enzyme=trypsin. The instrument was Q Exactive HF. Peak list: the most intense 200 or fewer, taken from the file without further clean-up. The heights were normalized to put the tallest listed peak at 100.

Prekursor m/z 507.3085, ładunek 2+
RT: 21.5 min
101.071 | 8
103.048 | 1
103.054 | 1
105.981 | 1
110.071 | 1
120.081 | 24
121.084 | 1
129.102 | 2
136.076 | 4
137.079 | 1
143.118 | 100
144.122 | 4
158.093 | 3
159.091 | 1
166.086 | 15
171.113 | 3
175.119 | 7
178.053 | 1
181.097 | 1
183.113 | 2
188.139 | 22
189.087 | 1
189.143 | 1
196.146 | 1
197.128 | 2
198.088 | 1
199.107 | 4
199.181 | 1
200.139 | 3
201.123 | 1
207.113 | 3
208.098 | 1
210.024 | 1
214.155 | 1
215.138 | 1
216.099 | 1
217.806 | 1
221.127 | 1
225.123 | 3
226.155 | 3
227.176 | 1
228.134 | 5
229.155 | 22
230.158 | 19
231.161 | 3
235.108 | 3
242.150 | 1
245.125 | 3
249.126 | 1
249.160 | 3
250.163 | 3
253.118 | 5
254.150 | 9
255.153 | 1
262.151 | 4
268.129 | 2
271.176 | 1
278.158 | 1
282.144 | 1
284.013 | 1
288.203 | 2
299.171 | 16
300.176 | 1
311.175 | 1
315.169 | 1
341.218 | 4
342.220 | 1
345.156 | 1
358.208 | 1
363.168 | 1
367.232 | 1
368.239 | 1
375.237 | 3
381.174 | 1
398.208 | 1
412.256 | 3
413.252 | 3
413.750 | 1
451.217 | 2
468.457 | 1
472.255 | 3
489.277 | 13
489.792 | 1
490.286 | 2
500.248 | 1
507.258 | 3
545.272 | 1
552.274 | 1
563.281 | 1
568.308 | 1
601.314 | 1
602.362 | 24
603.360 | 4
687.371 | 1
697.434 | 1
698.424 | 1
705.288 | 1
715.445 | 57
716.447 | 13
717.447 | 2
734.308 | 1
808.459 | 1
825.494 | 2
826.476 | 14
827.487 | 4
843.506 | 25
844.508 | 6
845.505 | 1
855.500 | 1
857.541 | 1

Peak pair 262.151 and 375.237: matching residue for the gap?
The gap is 113.086, which matches leucine or isoleucine (L/I), residue mass 113.084.

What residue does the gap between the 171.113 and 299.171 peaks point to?
The two peaks differ by 128.058; this matches glutamine (Q), residue mass 128.059.

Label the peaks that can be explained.
y1 +R 175.119, y2 +S 262.151, y3 +L 375.237, y4 +N 489.277, y5 +L 602.362, y6 +L 715.445, y7 +Q 843.506, b1 +(cam)-L 171.113, b2 +Q 299.171, b3 +L 412.256, y1-NH3 158.093, y2-NH3 245.125, y3-NH3 358.208, y4-NH3 472.255, y6-H2O 697.434, y6-NH3 698.424, y7-H2O 825.494, y7-NH3 826.476, y7-H2O^2 413.252, b2-NH3 282.144, a1 143.118, a2 271.176, int. LS-H2O 183.113, int. LL-CO 199.181, int. LN-CO 200.139, int. LS 201.123, int. QL-CO 214.155, int. LL 227.176, int. LN 228.134, int. QL 242.150, int. NLS 315.169, int. LLN 341.218, imm Q 101.071, a1 iso1 144.122, b2 iso1 300.176, int. LLN iso1 342.220, y7-H2O^2 iso1 413.750, y5 iso1 603.360, y6 iso1 716.447, y6 iso2 717.447, y7-NH3 iso1 827.487, y7 iso1 844.508, y7 iso2 845.505

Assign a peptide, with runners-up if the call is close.
#1 (cam)-LQLLNLSR | 0.90

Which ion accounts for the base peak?
You are looking at a1 at m/z 143.118, which corresponds to the first residue (L), charge 1+, minus CO.

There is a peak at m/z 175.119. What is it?
The signal at m/z 175.119 corresponds to y1, namely the last residue (R), charge 1+.

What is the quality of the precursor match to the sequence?
The calculated value is m/z 507.3087, and the resulting error is -0.5 ppm.